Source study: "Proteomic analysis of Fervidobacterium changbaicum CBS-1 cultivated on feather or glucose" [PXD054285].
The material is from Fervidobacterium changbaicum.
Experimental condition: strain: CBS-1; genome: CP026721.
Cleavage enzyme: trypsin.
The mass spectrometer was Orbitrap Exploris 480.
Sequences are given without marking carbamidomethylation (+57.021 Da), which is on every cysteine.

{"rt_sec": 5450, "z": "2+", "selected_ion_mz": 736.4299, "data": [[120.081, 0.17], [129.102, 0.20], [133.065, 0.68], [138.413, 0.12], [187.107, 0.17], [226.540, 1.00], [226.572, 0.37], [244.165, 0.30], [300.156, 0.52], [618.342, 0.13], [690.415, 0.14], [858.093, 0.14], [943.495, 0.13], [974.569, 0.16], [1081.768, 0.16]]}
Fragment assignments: y2 +PK = 244.165, y6 = 690.415, y9 +ANV = 974.569, b3 +IAD = 300.156, y1-18 = 129.102, immonium F = 120.081
Interpretation: IADVVANVSVFIPK (confidence 90%)
Formula: C69H114N16O19
Intensity explained: 34%
Bond coverage: 4 of 13
Measured neutral mass: 1470.845 Da
Stretches of unproven order: I1-D3, A6-V8, S9-I12, P13-K14